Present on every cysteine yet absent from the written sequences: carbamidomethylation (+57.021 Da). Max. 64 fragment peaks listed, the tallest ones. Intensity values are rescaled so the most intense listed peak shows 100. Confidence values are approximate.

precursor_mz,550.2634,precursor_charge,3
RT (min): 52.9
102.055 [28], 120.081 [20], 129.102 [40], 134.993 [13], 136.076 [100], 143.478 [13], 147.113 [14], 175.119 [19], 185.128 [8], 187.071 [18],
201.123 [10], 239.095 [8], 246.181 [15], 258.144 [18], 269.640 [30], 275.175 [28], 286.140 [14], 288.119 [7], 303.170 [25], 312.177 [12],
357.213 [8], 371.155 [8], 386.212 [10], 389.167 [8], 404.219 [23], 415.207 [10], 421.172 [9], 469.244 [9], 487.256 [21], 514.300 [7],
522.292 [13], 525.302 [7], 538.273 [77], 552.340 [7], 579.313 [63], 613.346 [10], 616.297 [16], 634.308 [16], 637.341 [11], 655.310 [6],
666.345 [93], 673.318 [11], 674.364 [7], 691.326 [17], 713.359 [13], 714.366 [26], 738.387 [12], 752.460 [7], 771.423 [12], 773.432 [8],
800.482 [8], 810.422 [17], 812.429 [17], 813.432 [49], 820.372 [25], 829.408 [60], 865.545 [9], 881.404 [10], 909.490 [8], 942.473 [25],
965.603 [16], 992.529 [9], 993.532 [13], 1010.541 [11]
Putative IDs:
1) [Delta:H(2)C(2)]-YLTTEGEYSGFEVK (prob. 85%)
Modified residues: an acetaldehyde adduct on the N-terminus
Calculated mass: 1647.7668 Da
Error: +0.9 ppm
Share of listed intensity explained: 55%
Bonds covered: 10 of 13
Organism: Caenorhabditis elegans
Fragment assignments: {"E immonium": 102.06, "F immonium": 120.08, "y1-H2O+": 129.10, "Y immonium": 136.08, "y1+": 147.11, "int. EG": 187.07, "y2+": 246.18, "a2+": 275.18, "int. TEG": 288.12, "b2+": 303.17, "y3-H2O+": 357.21, "b3-H2O+": 386.21, "int. TTEG": 389.17, "b3+": 404.22, "y7++": 415.21, "int. SGFE": 421.17, "b4-H2O+": 487.26, "y4+": 522.29, "y5+": 579.31, "b5-H2O+": 616.30, "b5+": 634.31, "y6+": 666.35, "b6-H2O+": 673.32, "b6+": 691.33, "b7+": 820.37, "y7+": 829.41}

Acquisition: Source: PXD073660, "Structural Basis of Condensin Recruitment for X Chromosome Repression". Source organism: Caenorhabditis elegans. Recorded for this sample: treatment: BS3 cross-linking; dose: 0.5 mM BS3; extract: in-gel trypsin digest of cross-linked bands. Cleaved with trypsin. Spectra were acquired on Orbitrap Ascend.